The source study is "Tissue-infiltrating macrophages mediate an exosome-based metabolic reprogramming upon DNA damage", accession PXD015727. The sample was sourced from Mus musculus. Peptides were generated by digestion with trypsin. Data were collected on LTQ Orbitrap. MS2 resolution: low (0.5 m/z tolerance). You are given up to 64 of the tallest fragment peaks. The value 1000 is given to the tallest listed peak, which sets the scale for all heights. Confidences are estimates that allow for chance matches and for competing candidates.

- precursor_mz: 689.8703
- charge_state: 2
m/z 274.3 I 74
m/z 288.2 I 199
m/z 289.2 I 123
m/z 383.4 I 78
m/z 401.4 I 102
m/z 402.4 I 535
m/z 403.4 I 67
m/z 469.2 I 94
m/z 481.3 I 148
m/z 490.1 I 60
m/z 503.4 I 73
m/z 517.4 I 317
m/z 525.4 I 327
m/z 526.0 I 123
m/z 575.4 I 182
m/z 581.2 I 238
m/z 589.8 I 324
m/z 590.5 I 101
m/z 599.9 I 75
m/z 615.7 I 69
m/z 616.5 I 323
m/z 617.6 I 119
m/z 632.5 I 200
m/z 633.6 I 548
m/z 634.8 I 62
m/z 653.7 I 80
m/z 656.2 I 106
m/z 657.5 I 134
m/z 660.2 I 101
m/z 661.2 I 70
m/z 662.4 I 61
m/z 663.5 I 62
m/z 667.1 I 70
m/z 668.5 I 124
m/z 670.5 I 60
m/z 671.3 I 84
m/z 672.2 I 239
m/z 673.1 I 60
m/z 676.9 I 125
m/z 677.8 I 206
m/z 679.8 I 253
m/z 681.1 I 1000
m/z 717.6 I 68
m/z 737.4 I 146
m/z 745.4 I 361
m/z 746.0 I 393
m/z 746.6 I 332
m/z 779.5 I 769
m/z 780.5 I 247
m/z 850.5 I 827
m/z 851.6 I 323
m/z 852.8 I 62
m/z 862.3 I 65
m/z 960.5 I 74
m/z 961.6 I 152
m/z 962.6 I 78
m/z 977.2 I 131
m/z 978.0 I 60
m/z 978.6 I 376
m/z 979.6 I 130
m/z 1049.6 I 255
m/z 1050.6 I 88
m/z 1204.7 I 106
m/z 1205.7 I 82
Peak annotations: 681.1 -> precursor-H2O++, 850.5 -> y(7), 779.5 -> y(6), 633.6 -> y(11)++, 402.4 -> y(3), 978.6 -> y(8), 745.4 -> b(7)-H2O, 525.4 -> y(9)++, 589.8 -> y(10)++, 851.6 -> y(7) 13C, 616.5 -> y(5), 517.4 -> y(4), 1049.6 -> y(9), 780.5 -> y(6) 13C, 961.6 -> y(8)-NH3, 979.6 -> y(8) 13C, 617.6 -> y(5) 13C, 1204.7 -> b(11), 1050.6 -> y(9) 13C, 1205.7 -> b(11) 13C, 383.4 -> b(4)-H2O, 962.6 -> y(8)-NH3 13C, 274.3 -> y(2), 403.4 -> y(3) 13C, 862.3 -> b(8)
Call: LSEAQAYVDKVR
Match confidence: 0.99
Competing matches: n/a
Modifications: none | Formula: C60H99N17O20 | Calculated monoisotopic mass: 1377.7252 Da | Bond coverage: 11 of 11 | Measured neutral mass: 1377.726 Da | Order taken from the database: none